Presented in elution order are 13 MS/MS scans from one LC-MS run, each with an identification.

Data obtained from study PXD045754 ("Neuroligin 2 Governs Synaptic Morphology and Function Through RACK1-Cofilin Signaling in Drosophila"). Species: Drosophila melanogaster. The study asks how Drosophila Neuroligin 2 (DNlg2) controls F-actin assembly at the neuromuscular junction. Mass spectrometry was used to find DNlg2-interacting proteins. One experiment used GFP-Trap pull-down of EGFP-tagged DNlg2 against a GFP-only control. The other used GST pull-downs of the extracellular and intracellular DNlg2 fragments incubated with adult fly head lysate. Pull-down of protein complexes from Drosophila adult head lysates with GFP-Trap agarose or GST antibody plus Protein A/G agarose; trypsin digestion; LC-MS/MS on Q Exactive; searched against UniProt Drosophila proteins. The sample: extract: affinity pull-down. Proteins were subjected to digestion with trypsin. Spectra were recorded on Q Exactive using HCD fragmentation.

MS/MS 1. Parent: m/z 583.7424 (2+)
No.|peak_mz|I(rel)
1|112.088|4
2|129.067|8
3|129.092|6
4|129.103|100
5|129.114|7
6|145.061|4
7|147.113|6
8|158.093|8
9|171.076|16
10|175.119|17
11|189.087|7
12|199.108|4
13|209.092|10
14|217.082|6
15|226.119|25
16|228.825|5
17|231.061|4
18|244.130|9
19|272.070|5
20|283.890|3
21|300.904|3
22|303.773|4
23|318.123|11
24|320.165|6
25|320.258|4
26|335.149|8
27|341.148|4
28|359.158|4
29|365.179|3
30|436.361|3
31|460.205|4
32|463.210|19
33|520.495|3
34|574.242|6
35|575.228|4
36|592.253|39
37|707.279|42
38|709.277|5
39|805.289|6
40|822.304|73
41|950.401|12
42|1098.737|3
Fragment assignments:
y6: 822.304
y5: 707.279
y4: 592.253
y3: 463.210
y1: 175.119
y7: 950.401
y2-17: 318.123
internal-DK: 244.130
y2: 335.149
y1-17: 158.093
a2: 189.087
immonium R: 129.114
y4-18: 574.242
b2: 217.082
b5: 575.228
internal-DKD: 359.158
immonium R-17: 112.088
internal-DD: 231.061
b4: 460.205
Peptide: TDKDDEQC[Carbamidomethyl]R (confidence 0.99)
Backbone bonds with an ion: 7 of 8; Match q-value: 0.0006; Order taken from the database: T1-D2

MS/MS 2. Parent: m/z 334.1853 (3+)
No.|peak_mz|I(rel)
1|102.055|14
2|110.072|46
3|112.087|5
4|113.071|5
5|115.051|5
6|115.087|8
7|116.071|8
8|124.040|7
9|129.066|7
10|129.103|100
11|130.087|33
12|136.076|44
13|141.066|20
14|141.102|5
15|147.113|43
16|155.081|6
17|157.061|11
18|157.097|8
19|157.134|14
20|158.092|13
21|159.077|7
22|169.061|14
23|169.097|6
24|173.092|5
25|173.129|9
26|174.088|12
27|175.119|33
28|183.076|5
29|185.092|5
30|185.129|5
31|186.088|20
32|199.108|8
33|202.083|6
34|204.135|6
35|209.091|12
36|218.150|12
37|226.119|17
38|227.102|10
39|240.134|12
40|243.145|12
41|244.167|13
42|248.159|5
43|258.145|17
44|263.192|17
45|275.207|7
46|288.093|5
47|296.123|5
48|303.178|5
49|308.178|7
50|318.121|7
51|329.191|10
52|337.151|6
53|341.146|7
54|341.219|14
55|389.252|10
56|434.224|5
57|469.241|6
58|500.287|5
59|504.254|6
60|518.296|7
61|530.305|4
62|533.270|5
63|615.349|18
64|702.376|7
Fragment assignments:
y1-18: 129.103
y1: 147.113
y1-17: 130.087
y5: 615.349
immonium E: 102.055
a2: 157.134
y3: 389.252
y5^2: 308.178
y6: 702.376
y4: 518.296
y2: 275.207
b2: 185.129
y4-18: 500.287
Peptide: LANSPENKK (confidence 0.99)
Backbone bonds with an ion: 7 of 8; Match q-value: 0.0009; Order taken from the database: L1-A2

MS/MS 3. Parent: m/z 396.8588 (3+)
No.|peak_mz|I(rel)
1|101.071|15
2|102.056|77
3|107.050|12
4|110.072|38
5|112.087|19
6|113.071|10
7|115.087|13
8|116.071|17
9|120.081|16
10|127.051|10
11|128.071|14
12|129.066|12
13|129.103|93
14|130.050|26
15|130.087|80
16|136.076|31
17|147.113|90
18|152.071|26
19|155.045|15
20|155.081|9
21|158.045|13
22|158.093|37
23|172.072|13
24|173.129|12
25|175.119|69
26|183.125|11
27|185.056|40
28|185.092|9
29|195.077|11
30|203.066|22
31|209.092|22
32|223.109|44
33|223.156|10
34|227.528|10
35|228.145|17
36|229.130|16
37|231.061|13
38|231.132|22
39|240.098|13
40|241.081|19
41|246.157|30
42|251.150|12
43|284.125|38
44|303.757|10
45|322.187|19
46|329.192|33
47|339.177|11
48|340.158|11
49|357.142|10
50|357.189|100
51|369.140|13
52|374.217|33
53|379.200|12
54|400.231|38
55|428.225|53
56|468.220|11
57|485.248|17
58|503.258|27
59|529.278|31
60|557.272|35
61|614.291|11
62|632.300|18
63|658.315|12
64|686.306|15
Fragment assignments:
b3: 357.189
immonium E: 102.056
y1: 175.119
b4: 428.225
a4: 400.231
y1-17: 158.093
b5: 557.272
y3: 374.217
a3: 329.192
a5: 529.278
y2: 246.157
y4: 503.258
immonium R-17: 112.087
y5: 632.300
y4-18: 485.248
b2: 228.145
y2-17: 229.130
b6: 686.306
immonium Q: 101.071
a6: 658.315
b3-17: 340.158
b3-18: 339.177
y5-18: 614.291
Peptide: RAEAEEEQAR (confidence 0.99)
Backbone bonds with an ion: 8 of 9; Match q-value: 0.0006; Order taken from the database: R1-A2

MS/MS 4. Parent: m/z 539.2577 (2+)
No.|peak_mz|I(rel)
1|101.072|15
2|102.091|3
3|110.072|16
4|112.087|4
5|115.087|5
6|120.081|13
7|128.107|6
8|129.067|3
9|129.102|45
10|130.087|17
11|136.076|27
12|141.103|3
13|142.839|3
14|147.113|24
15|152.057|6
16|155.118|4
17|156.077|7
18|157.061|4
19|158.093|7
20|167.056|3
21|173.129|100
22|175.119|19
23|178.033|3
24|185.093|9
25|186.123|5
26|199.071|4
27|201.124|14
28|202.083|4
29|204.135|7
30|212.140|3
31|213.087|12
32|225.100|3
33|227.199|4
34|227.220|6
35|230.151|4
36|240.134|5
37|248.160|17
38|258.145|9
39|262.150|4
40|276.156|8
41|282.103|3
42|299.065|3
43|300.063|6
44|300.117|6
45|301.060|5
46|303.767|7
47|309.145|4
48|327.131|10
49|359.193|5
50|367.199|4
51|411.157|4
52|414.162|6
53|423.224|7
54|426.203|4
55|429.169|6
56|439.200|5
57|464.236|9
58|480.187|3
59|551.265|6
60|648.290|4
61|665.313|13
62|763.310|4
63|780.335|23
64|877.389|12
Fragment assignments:
a2: 173.129
y1-18: 129.102
y1: 147.113
y7: 780.335
y2: 248.160
y1-17: 130.087
b2: 201.124
y6: 665.313
internal-PD: 213.087
y8: 877.389
internal-PDN: 327.131
y4: 464.236
internal-PD-28: 185.093
internal-PDNS: 414.162
y5: 551.265
y8^2: 439.200
y3-18: 359.193
y2-18: 230.151
y6-17: 648.290
internal-NS: 202.083
y7-17: 763.310
Peptide: TVPDNSSETK (confidence 0.99)
Backbone bonds with an ion: 7 of 9; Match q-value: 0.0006; Order taken from the database: T1-V2, S7-E8

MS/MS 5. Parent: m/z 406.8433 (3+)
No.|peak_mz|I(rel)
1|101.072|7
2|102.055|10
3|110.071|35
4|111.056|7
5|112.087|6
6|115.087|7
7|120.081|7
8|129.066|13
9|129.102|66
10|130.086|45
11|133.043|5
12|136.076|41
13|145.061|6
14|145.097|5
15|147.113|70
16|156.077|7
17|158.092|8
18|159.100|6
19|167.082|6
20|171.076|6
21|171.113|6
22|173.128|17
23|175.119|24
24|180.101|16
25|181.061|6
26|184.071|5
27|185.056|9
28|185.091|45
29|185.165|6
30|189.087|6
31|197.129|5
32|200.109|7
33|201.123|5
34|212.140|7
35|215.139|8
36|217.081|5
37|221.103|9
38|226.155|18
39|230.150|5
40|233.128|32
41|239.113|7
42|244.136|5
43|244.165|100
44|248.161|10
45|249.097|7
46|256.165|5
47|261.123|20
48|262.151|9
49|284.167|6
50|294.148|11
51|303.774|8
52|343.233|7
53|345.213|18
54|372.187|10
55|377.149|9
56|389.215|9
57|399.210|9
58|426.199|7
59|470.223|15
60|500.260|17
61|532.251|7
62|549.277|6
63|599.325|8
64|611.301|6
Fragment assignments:
immonium H: 110.071
y1: 175.119
y4: 500.260
immonium E: 102.055
y3: 399.210
y2: 262.151
y1-17: 158.092
y5: 599.325
y3^2: 200.109
immonium R-17: 112.087
immonium C(cam): 133.043
Peptide: DNEC[Carbamidomethyl]TVTHSR (confidence 0.90)
Backbone bonds with an ion: 5 of 9; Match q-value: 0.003; Order taken from the database: D1-T5

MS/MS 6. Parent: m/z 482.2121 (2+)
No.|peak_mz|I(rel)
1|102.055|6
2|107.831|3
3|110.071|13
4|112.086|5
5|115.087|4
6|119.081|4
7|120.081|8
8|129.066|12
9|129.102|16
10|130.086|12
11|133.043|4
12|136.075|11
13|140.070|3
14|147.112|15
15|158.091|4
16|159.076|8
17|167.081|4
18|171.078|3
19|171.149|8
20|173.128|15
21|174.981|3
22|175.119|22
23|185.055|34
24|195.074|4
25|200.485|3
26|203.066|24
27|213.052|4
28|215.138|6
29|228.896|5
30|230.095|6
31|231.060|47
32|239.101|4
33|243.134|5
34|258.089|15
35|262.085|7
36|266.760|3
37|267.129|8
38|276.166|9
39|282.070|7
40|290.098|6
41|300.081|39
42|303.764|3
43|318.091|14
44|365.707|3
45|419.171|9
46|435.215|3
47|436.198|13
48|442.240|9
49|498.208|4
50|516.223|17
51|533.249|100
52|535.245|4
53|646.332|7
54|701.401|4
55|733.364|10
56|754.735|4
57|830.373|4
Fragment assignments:
y4: 533.249
b2: 231.060
b3-18: 300.081
a2: 203.066
y1: 175.119
y4-17: 516.223
internal-PC[Carbamidomethyl]: 258.089
b3: 318.091
y3: 436.198
y6: 733.364
y2: 276.166
y3-17: 419.171
y4^2: 267.129
internal-C[Carbamidomethyl]T: 262.085
y5: 646.332
a3: 290.098
internal-PC[Carbamidomethyl]-28: 230.095
immonium R-17: 112.086
immonium C(cam): 133.043
y7-18: 830.373
y1-17: 158.091
b2-18: 213.052
Peptide: DDSLPC[Carbamidomethyl]TR (confidence 0.99)
Backbone bonds with an ion: 6 of 7; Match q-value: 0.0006; Order taken from the database: none

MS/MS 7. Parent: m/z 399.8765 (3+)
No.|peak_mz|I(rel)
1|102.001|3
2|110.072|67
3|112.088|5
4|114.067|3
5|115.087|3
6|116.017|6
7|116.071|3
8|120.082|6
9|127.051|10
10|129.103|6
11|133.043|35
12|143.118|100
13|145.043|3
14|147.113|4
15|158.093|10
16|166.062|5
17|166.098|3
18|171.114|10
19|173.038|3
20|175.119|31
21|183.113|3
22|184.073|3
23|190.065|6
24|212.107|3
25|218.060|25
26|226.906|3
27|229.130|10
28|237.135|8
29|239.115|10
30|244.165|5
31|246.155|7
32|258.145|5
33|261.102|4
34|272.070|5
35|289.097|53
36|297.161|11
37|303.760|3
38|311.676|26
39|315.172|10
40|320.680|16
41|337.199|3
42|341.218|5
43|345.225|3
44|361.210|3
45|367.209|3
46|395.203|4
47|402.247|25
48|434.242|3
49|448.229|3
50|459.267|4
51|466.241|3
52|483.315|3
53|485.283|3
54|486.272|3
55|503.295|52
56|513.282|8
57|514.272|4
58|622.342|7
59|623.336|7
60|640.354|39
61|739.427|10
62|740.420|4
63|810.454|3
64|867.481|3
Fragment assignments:
a2: 143.118
immonium H: 110.072
internal-C[Carbamidomethyl]GA: 289.097
y5: 503.295
y6: 640.354
immonium C(cam): 133.043
y1: 175.119
y6-18^2: 311.676
internal-C[Carbamidomethyl]G: 218.060
y4: 402.247
y6^2: 320.680
y1-17: 158.093
y7: 739.427
b2: 171.114
y2-17: 229.130
internal-HT: 239.115
internal-VH: 237.135
y6-18: 622.342
y2: 246.155
internal-C[Carbamidomethyl]G-28: 190.065
internal-TGV: 258.145
immonium R-17: 112.088
internal-VHTG: 395.203
y9: 867.481
y7-18^2: 361.210
y8: 810.454
y5-18: 485.283
y5-17: 486.272
y9^2: 434.242
y3: 345.225
Peptide: GLC[Carbamidomethyl]GAVHTGVAR (confidence 0.99)
Backbone bonds with an ion: 10 of 11; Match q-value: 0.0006; Order taken from the database: G1-L2

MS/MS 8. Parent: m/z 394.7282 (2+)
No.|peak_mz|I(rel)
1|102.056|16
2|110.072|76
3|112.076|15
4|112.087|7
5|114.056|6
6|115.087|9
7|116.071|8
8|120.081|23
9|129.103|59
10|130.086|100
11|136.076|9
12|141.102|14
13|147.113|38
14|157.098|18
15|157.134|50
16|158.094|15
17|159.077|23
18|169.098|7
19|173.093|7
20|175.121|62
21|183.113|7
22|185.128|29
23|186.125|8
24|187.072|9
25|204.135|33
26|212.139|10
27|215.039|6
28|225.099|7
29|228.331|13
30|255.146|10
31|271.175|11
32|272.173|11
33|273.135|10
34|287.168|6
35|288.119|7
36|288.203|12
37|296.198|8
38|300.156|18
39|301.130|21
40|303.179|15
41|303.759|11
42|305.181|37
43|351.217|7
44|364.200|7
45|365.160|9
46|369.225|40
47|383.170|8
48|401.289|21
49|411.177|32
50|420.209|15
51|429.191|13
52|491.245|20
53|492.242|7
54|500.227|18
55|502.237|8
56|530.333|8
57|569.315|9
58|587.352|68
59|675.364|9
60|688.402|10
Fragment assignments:
y1-17: 130.086
y1-18: 129.103
a2: 157.134
y1: 147.113
y3: 305.181
y2: 204.135
b2: 185.128
y5: 491.245
internal-LAD: 300.156
y4: 420.209
y7: 675.364
y2-18: 186.125
internal-ADT: 288.119
y3-18: 287.168
Peptide: LALADTGK (confidence 0.99)
Backbone bonds with an ion: 7 of 7; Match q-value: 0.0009; Order taken from the database: none

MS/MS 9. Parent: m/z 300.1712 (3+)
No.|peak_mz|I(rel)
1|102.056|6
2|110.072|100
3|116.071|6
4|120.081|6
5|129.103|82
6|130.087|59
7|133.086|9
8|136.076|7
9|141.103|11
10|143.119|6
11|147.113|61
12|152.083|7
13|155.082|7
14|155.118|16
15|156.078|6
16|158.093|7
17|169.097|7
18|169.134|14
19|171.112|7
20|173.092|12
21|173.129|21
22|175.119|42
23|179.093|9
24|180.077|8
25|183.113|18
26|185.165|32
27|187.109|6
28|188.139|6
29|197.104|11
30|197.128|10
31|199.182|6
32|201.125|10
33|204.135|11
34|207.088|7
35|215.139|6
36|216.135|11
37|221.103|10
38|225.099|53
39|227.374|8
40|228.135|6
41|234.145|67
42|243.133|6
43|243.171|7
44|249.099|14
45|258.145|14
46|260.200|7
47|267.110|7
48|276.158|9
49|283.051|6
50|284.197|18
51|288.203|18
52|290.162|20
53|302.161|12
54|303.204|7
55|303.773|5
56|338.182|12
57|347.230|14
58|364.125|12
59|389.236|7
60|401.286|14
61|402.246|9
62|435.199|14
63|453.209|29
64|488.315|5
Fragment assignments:
immonium H: 110.072
y1-18: 129.103
y2: 234.145
y1: 147.113
y1-17: 130.087
b2: 225.099
b4: 453.209
internal-SI-28: 173.129
internal-SI-18: 183.113
y3: 347.230
b4-18: 435.199
b3: 338.182
a2: 197.104
y2-18: 216.135
internal-SI: 201.125
b2-18: 207.088
y4-17^2: 215.139
Peptide: HSIDVISK (confidence 0.99)
Backbone bonds with an ion: 6 of 7; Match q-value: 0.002; Order taken from the database: H1-S2

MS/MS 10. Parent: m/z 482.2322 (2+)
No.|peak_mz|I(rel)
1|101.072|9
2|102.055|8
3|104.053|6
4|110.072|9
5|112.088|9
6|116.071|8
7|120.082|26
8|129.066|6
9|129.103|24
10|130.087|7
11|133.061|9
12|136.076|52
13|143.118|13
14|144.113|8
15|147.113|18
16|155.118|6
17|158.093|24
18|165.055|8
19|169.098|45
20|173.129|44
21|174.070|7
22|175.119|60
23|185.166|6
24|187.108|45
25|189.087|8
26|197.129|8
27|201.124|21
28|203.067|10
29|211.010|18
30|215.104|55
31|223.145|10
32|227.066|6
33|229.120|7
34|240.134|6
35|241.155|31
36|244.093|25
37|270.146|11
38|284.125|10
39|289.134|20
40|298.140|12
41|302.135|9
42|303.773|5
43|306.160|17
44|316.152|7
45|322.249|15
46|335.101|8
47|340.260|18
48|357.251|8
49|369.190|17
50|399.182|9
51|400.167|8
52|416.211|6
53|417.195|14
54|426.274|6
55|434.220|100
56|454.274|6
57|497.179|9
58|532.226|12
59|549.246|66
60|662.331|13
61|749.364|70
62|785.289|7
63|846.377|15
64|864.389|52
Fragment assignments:
y3: 434.220
y6: 749.364
y4: 549.246
y1: 175.119
b2: 215.104
y7: 864.389
a2: 187.108
internal-SI-28: 173.129
internal-DQ: 244.093
y1-17: 158.093
internal-SI: 201.124
y2-17: 289.134
y2: 306.160
y7-18: 846.377
y3-17: 417.195
y5: 662.331
internal-DSI-18: 298.140
b3-18: 284.125
internal-DS: 203.067
immonium R-17: 112.088
b3: 302.135
immonium Q: 101.072
internal-DSI: 316.152
internal-ID: 229.120
y3-18: 416.211
immonium M: 104.053
Peptide: VDSIDQMR (confidence 0.99)
Backbone bonds with an ion: 7 of 7; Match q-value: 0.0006; Order taken from the database: none

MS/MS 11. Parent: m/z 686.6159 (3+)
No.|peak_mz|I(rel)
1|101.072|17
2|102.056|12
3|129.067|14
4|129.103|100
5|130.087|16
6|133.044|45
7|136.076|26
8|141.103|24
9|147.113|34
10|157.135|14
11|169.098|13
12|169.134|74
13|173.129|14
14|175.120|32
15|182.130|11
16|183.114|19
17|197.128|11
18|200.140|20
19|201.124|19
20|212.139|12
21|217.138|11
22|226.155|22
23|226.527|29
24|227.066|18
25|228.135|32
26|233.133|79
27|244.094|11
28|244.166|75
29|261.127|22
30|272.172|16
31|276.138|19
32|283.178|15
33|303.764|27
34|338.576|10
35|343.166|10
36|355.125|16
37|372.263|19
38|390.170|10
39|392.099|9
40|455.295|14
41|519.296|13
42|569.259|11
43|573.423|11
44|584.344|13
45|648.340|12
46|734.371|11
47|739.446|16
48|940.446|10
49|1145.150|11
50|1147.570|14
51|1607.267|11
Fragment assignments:
y1-18: 129.103
a2: 233.133
y2: 244.166
immonium C(cam): 133.044
y1: 147.113
y2-18: 226.155
b2: 261.127
y3: 372.263
immonium Q: 101.072
y1-17: 130.087
y5-64: 584.344
y4: 519.296
y5: 648.340
immonium E: 102.056
b5-64: 569.259
b2-64: 197.128
b3: 390.170
Peptide: M[Oxidation]IEDQC[Carbamidomethyl]C[Carbamidomethyl]DDNIEM[Oxidation]KPK (confidence 0.90)
Backbone bonds with an ion: 7 of 15; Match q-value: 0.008; Order taken from the database: M1-I2, D4-I11

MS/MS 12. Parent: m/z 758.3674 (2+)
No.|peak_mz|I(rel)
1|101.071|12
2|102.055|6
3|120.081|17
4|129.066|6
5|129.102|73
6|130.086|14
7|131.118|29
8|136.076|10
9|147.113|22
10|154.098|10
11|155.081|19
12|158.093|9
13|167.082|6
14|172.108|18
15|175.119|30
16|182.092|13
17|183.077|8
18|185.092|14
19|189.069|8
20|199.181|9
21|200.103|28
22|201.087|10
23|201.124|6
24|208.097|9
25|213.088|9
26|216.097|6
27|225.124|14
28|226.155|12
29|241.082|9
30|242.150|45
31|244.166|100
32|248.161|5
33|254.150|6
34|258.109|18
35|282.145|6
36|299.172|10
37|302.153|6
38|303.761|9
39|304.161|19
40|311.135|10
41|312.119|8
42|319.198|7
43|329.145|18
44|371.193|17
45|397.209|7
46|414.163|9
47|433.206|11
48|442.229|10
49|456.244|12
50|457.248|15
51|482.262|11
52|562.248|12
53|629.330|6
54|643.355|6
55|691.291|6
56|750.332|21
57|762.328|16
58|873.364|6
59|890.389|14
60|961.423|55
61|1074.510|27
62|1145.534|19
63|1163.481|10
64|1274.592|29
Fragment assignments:
y8: 961.423
b2: 242.150
y1: 175.119
y11: 1274.592
y9: 1074.510
y2: 304.161
y10: 1145.534
internal-QEA: 329.145
b3: 371.193
y6: 762.328
y7: 890.389
b2-17: 225.124
immonium Q: 101.071
y4: 562.248
y3: 433.206
b4: 442.229
internal-QEA-18: 311.135
y1-17: 158.093
y5: 691.291
y7-17: 873.364
immonium E: 102.055
Peptide: IQEAIAQAEEEER (confidence 0.99)
Backbone bonds with an ion: 11 of 12; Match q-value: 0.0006; Order taken from the database: I1-Q2

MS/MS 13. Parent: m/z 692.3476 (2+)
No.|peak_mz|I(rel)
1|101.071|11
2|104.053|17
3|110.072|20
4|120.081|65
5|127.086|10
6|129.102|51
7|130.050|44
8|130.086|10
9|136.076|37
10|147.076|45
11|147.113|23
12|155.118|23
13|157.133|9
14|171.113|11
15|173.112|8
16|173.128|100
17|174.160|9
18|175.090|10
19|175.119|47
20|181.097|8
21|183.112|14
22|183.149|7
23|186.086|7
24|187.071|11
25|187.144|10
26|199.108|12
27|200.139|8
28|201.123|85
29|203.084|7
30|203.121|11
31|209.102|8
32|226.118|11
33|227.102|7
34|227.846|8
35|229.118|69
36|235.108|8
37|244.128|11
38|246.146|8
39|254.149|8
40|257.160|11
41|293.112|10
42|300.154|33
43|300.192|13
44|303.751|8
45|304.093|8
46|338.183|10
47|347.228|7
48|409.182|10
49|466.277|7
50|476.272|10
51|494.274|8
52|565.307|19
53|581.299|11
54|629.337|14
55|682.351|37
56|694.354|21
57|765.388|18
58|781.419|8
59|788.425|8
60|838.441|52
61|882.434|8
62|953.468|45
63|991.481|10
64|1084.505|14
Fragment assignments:
a2: 173.128
b2: 201.123
y1-18: 129.102
y8: 953.468
immonium Y: 136.076
y1: 147.113
immonium M: 104.053
b2-18: 183.112
y9: 1084.505
b3: 300.192
y1-17: 130.086
y4: 476.272
y7: 882.434
y3: 347.228
Peptide: SIVMANYEETVK (confidence 0.99)
Backbone bonds with an ion: 7 of 11; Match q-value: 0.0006; Order taken from the database: S1-I2, N6-E8, T10-V11